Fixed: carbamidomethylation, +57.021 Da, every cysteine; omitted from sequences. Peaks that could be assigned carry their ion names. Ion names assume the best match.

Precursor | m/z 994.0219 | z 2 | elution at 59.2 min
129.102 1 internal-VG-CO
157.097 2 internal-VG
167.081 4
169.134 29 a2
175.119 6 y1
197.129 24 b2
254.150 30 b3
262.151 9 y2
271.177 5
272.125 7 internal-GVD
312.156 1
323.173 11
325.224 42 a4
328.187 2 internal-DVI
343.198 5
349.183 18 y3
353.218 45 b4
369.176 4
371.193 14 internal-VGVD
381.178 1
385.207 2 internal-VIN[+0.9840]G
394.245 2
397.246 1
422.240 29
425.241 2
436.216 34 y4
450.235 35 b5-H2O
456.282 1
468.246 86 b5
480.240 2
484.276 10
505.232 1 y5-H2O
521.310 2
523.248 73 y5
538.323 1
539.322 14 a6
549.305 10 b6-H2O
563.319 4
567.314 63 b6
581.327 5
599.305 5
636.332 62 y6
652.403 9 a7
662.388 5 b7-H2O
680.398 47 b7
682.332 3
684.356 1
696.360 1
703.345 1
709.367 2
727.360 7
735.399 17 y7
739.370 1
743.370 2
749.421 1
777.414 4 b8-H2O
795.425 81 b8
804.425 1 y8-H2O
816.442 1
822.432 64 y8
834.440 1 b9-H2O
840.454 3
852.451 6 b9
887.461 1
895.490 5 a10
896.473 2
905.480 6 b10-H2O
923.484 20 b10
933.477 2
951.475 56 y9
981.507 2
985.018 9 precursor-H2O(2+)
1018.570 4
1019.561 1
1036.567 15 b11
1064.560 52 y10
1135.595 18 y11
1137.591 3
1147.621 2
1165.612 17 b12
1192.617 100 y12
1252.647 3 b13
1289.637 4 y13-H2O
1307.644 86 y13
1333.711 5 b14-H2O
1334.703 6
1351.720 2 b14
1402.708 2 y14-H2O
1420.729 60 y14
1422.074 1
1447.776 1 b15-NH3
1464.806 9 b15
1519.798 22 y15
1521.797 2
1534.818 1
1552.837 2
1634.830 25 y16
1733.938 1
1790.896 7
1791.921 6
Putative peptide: PVGVDVIN[+0.9840]GALESVLSSSSR
Chance of being right: 99%
Monoisotopic mass: 1986.0269 Da | Error: +1.2 ppm | Backbone bonds with an ion: 18 of 19 | Source protein: Amyloid beta precursor protein binding family B member 1 (APBB1, O00213) | Residues: 556-575 | Residues whose order the peaks leave open: P1-V2

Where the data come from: The biological source of the sample is Homo sapiens. Digestion enzyme: trypsin. Fragmentation technique: HCD.